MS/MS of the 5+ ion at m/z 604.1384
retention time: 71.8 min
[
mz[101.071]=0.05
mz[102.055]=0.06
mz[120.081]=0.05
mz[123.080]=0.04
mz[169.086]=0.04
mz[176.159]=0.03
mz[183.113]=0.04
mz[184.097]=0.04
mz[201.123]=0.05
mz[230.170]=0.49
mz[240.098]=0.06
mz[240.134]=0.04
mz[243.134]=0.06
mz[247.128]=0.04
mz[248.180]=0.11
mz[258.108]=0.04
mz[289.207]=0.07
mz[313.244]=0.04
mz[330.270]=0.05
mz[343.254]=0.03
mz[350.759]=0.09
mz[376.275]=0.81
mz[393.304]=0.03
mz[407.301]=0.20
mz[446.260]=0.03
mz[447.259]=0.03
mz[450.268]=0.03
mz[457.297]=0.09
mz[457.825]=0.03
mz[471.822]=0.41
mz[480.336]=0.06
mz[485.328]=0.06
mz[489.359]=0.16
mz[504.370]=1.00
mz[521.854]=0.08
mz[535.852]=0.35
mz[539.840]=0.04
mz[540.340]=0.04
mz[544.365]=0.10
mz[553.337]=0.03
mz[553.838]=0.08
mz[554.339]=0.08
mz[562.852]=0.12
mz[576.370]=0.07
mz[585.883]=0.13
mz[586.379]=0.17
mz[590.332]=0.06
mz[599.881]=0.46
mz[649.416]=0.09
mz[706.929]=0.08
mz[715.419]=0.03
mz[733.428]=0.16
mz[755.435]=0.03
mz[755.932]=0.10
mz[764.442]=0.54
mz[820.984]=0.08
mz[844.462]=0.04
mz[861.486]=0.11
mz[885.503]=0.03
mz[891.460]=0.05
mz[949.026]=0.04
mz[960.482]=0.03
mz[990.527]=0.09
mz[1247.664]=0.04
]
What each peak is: y(1) = 376.275, y(3) = 733.428, y(4) = 861.486, y(5) = 990.527, y(8) = 1247.664, b(1) = 343.254, b(2)++ = 350.759, b(3)++ = 407.301, b(4)++ = 471.822, b(5)++ = 535.852, b(6)++ = 599.881, b(7)++ = 649.416, b(8)++ = 706.929, b(9)++ = 764.442, b(10)++ = 820.984, b(11)++ = 885.503, y(2)-H2O = 586.379, y(3)-H2O = 715.419, y(4)-NH3 = 844.462, b(9)-H2O++ = 755.435, b(9)-NH3++ = 755.932, b(13)-NH3++ = 949.026, int SL-H2O = 183.113, int SL = 201.123, int EQ-H2O = 240.098, int LE = 243.134, int EQ = 258.108, imm(Q) = 101.071, imm(E) = 102.055, intact tag = 230.170
Candidate: [TMT6plex]-IK[TMT6plex]LEQQVDDLEGSLEQEK[Succinyl]K[TMT6plex]
Confidence: 0.80
Alternative assignments: none of these, 0.20
Precursor neutral mass: 3015.656 Da

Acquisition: Derived from Mus musculus. Peptides were generated by digestion with trypsin. Spectra from Orbitrap Fusion Lumos.